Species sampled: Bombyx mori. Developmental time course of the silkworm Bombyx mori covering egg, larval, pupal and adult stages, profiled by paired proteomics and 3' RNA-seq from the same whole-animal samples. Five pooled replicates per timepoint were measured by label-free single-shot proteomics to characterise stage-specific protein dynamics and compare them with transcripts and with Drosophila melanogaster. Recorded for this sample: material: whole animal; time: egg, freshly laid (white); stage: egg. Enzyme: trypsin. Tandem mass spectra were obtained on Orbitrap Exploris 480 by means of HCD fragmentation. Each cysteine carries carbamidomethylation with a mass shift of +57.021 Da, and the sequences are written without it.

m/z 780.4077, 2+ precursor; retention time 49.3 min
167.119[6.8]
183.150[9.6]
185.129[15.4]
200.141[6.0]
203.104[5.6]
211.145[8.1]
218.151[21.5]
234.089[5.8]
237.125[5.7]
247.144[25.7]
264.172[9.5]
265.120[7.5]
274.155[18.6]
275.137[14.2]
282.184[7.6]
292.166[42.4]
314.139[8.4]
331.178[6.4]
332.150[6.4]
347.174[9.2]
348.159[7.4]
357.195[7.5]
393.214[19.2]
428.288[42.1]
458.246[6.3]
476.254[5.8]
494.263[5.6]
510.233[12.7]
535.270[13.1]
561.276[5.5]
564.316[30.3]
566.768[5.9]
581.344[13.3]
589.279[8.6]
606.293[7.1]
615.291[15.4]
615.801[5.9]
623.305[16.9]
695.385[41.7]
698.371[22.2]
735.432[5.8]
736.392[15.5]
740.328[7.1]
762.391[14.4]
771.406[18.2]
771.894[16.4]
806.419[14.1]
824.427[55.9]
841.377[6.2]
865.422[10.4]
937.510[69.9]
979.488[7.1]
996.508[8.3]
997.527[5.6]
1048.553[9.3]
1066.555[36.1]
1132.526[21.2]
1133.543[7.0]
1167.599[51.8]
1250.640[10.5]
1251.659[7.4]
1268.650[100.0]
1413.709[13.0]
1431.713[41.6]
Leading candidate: KYTTELENH(+15.99)PLAK - 0.90
Mods: oxidation on H9; Monoisotopic mass: 1558.7991 Da; Error: +1.1 ppm; Bond coverage: 12 of 12; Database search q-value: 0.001; Measured neutral mass: 1558.801 Da; Order taken from the database: none
Ion assignments:
| m/z | ion |
|---|---|
| 183.15 | internal PL-CO |
| 185.13 | internal LA |
| 200.14 | y2-H2O |
| 203.10 | internal TT |
| 211.15 | internal PL |
| 218.15 | y2 |
| 237.13 | internal YT-CO |
| 264.17 | a2 |
| 265.12 | internal YT |
| 274.16 | b2-H2O |
| 275.14 | b2-NH3 |
| 282.18 | internal PLA |
| 292.17 | b2 |
| 393.21 | b3 |
| 428.29 | y4 |
| 476.25 | b4-H2O |
| 494.26 | b4 |
| 510.23 | internal LENH(+15.99) |
| 564.32 | y5-NH3 |
| 566.77 | b9++ |
| 581.34 | y5 |
| 606.29 | b10-H2O++ |
| 615.29 | b10++ |
| 623.31 | b5 |
| 695.39 | y6 |
| 736.39 | b6 |
| 771.41 | p-H2O++ |
| 771.89 | p-NH3++ |
| 806.42 | y7-H2O |
| 824.43 | y7 |
| 937.51 | y8 |
| 1048.55 | y9-H2O |
| 1066.56 | y9 |
| 1132.53 | b9 |
| 1167.60 | y10 |
| 1250.64 | y11-H2O |
| 1268.65 | y11 |
| 1413.71 | b12 |
| 1431.71 | y12 |